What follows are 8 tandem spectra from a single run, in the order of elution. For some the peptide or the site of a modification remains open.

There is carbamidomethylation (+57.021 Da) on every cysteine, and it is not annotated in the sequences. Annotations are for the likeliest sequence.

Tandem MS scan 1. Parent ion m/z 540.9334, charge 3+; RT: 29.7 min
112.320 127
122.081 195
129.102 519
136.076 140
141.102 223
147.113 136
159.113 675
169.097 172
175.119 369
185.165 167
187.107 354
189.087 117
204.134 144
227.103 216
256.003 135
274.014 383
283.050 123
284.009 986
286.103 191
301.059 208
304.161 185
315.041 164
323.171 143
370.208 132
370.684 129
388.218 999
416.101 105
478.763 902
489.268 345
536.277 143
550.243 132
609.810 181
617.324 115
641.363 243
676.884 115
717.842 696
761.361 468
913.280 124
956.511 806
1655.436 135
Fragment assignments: 129.102 y1-H2O | 147.113 y1 | 159.113 a2 | 169.097 b2-H2O | 187.107 b2 | 204.134 y2 | 370.208 y4-H2O | 388.218 y4 | 478.763 y9++ | 489.268 y5 | 536.277 y10++ | 550.243 b5 | 609.810 y11++ | 617.324 y6 | 717.842 y13++ | 761.361 y14++ | 956.511 y9
Top candidate: VSSQ[Deamidated]FDPNKQTPSGK
Probability: 0.99
Share of listed intensity explained: 58%; Observed mass: 1619.778 Da

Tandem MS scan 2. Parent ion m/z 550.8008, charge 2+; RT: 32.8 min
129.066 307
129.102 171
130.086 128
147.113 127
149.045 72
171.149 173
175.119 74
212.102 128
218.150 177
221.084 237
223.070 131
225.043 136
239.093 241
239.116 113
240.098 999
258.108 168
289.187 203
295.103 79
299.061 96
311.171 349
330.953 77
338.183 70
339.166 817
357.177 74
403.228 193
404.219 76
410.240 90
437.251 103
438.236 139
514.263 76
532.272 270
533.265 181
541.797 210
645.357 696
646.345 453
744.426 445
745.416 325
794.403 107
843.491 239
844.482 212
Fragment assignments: 129.102 y1-H2O | 130.086 y1-NH3 | 147.113 y1 | 218.150 y2 | 240.098 b2-H2O | 258.108 b2 | 289.187 y3 | 339.166 b3-H2O | 357.177 b3 | 403.228 y4 | 438.236 b4-H2O | 514.263 y5-H2O | 532.272 y5 | 541.797 p-H2O++ | 645.357 y6 | 744.426 y7 | 794.403 b7-H2O | 843.491 y8
Top candidate: Q[Deamidated]QVVLENAAK
Probability: 0.90
Alternative assignments: QQ[Deamidated]VVLENAAK (confidence 0.05)
Share of listed intensity explained: 58%; Observed mass: 1099.587 Da

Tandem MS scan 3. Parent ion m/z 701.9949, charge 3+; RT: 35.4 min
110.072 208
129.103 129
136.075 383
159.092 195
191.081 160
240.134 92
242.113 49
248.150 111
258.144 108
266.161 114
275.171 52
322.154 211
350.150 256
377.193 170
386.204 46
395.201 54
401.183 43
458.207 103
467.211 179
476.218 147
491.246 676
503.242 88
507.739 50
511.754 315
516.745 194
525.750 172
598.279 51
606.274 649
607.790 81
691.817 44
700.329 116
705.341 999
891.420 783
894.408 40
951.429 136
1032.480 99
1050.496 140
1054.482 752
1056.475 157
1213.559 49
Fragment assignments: 110.072 H immonium | 129.103 y1-H2O | 136.075 Y immonium | 159.092 W immonium | 242.113 int. PGS | 248.150 b2-H2O | 258.144 y2-NH3 | 266.161 b2 | 275.171 y2 | 322.154 int. YW-CO | 350.150 int. YW | 377.193 b3-H2O | 386.204 y3-H2O | 395.201 b3 | 401.183 int. WVD | 467.211 b11-H2O++ | 476.218 b11++ | 491.246 y4 | 516.745 b12-H2O++ | 525.750 b12++ | 598.279 b13-H2O++ | 606.274 y5 | 700.329 b14++ | 705.341 y6 | 891.420 y7 | 894.408 b10 | 951.429 b11 | 1032.480 b12-H2O | 1050.496 b12 | 1054.482 y8 | 1213.559 b13
Top candidate: HKEPGSGSGGGVYWVDSQ[Deamidated]QK
Probability: 0.90
Alternative assignments: HKEPGSGSGGGVYWVDSQQ[Deamidated]K (confidence 0.05)
Share of listed intensity explained: 87%; Observed mass: 2102.963 Da

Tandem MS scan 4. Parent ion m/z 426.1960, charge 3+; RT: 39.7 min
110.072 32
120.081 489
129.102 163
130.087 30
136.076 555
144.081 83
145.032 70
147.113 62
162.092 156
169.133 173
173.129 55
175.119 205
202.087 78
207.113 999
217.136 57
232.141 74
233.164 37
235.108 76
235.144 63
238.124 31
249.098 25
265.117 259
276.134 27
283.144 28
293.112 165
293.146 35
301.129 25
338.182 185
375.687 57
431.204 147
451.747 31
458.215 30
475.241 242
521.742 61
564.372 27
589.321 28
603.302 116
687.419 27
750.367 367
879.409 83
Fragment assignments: 110.072 H immonium | 120.081 F immonium | 136.076 Y immonium | 175.119 y1 | 207.113 a2 | 235.108 b2 | 238.124 y3++ | 265.117 int. YQ[Deamidated]-CO | 276.134 int. FQ | 293.112 int. YQ[Deamidated] | 301.129 int. HY | 338.182 y2 | 375.687 y5++ | 458.215 y3-NH3 | 475.241 y3 | 521.742 y7++ | 603.302 y4 | 750.367 y5 | 879.409 y6
Top candidate: SFYQ[Deamidated]FQHYR
Probability: 0.99
Share of listed intensity explained: 73%; Observed mass: 1275.566 Da

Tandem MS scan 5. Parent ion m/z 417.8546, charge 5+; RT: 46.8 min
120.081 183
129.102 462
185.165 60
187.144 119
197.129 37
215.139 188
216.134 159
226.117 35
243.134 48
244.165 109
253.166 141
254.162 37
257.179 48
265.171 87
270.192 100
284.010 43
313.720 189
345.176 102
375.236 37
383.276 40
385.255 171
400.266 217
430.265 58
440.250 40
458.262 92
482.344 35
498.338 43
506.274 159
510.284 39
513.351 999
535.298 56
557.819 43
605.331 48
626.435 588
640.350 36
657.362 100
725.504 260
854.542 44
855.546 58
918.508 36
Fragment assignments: 120.081 F immonium | 129.102 y1-H2O | 187.144 int. TL-CO | 197.129 int. TL-H2O | 215.139 int. TL | 216.134 int. SK | 243.134 int. EI | 244.165 y2 | 254.162 int. RP | 257.179 y4++ | 270.192 int. LR | 313.720 y5++ | 345.176 int. SKE | 383.276 int. ILR | 400.266 y3 | 458.262 int. SKEI | 482.344 int. VILR | 513.351 y4 | 626.435 y5 | 725.504 y6 | 854.542 y7
Top candidate: VSKEIFNKATLEVILRPK
Probability: 0.90
Share of listed intensity explained: 76%; Observed mass: 2084.237 Da

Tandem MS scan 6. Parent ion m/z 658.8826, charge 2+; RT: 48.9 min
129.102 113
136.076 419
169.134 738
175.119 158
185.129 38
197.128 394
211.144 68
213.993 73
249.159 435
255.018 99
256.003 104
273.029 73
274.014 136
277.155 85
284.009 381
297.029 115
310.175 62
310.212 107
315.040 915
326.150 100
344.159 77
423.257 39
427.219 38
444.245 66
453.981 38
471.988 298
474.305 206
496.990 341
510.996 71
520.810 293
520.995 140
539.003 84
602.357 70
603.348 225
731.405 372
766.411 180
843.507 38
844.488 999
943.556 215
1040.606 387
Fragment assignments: 136.076 Y immonium | 169.134 int. PV-CO | 175.119 y1 | 197.128 int. PV | 249.159 a2 | 277.155 b2 | 310.212 int. PVL | 474.305 y4 | 520.810 y9++ | 603.348 y5 | 731.405 y6 | 844.488 y7 | 943.556 y8 | 1040.606 y9
Top candidate: LYPVLQQ[Deamidated]SLVR
Probability: 0.80
Alternative assignments: LYPVLQ[Deamidated]QSLVR (confidence 0.20)
Observed mass: 1315.751 Da

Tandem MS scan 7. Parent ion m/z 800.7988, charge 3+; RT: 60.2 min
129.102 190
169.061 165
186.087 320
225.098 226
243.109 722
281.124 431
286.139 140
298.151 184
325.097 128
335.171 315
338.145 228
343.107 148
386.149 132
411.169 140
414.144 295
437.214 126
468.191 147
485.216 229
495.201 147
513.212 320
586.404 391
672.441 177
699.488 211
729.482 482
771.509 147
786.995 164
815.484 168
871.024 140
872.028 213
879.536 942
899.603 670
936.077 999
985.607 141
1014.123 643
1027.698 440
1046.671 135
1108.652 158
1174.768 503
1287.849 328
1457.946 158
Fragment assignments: 129.102 y1-H2O | 169.061 b2-NH3 | 186.087 b2 | 225.098 b3-H2O | 243.109 b3 | 286.139 int. DGL | 414.144 b5-NH3 | 513.212 b6-NH3 | 586.404 y5 | 699.488 y6 | 729.482 y13++ | 786.995 y14++ | 871.024 y16-NH3++ | 879.536 y16++ | 899.603 y8 | 936.077 y17++ | 985.607 y18++ | 1014.123 y19++ | 1027.698 y9 | 1174.768 y10 | 1287.849 y11 | 1457.946 y13
Top candidate: ANGMGVIGQDGLLFKVTLGLIRK
Probability: 0.99
Share of listed intensity explained: 72%; Observed mass: 2399.375 Da

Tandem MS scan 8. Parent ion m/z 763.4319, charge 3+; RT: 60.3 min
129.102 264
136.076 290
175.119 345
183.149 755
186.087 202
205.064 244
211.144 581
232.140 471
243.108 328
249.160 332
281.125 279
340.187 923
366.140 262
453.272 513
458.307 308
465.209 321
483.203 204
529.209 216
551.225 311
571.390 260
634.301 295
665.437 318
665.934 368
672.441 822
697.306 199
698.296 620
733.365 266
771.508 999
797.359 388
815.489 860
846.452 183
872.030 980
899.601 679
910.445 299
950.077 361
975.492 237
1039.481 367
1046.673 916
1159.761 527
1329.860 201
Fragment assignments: 175.119 y1 | 186.087 b2 | 205.064 int. GM[Oxidation] | 243.108 b3 | 458.307 y4 | 529.209 b6-NH3 | 571.390 y5 | 665.437 y12++ | 665.934 y12++ iso1 | 672.441 y6 | 771.508 y7 | 815.489 y15++ | 872.030 y16++ | 899.601 y8 | 950.077 y18++ | 1046.673 y9 | 1159.761 y10 | 1329.860 y12
Top candidate: ANGM[Oxidation]GVIGQDGLLFKVTLGLIR
Probability: 0.99
Share of listed intensity explained: 52%; Observed mass: 2287.274 Da

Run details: Species: Homo sapiens. The sample was digested using trypsin. How were the ions fragmented? By HCD.